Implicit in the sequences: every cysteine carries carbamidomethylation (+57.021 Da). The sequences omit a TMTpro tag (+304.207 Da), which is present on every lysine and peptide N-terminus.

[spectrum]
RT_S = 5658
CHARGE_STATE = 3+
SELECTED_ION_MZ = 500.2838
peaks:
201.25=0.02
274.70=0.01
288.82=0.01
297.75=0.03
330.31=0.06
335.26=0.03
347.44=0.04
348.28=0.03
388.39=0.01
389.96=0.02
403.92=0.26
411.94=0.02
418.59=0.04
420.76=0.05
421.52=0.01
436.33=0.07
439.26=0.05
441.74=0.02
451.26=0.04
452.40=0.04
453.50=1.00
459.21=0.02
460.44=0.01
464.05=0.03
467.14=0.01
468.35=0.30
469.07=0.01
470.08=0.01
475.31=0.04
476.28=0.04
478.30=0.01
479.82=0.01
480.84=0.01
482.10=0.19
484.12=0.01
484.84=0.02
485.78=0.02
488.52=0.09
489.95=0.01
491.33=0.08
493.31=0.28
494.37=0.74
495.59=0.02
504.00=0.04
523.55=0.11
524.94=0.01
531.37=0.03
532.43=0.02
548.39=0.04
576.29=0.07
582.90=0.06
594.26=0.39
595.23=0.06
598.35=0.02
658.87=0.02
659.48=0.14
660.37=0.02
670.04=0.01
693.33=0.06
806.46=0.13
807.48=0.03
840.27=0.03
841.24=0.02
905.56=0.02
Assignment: LLQFVTGTCR
Est. probability: 0.99
PTMs: only the fixed ones | Elemental formula: C60[13C]7H112N16[15N]2O18S | Matched intensity: 71% | Cleavages seen: 7 of 9 | Stretches of unproven order: L1-L2, C9-R10
Annotated peaks:
335.26,y2 +CR
436.33,y3 +T
493.31,y4 +G
594.26,y5 +T
297.75,y5++
693.33,y6 +V
347.44,y6++
420.76,y7++ +F
484.84,y8++ +Q
531.37,b2 +LL
659.48,b3 +Q
806.46,b4 +F
403.92,b4++
905.56,b5 +V
453.50,b5++
504.00,b6++ +T
582.90,b8++ +GT
475.31,y4-H2O
523.55,b7-H2O++
494.37,prec-H2O+++
595.23,y5 isotope
660.37,b3 isotope
807.48,b4 isotope

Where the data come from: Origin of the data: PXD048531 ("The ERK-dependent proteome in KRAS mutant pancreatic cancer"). The biological material was derived from Homo sapiens. The study maps ERK-dependent protein and phosphosite changes in KRAS mutant pancreatic cancer cell lines treated with the selective ERK1/2 inhibitor SCH772984 or DMSO for 1 and 24 h. Each cell line forms one TMTpro 16-plex set (quadruplicates per condition and time), fractionated by high-pH reversed phase and analysed for global proteome and Fe-NTA/TiO2-enriched phosphoproteome. Conditions of this sample: material: cultured cells; health: pancreatic ductal adenocarcinoma (KRAS mutant); extract: total peptides (global proteome); multiplexed conditions: SCH772984 1 uM vs vehicle (DMSO), 1 h and 24 h; fraction: 16. The peptides result from digestion with trypsin. Spectra from Orbitrap Fusion Lumos, fragmentation method CID. MS2 resolution: low (0.5 m/z tolerance).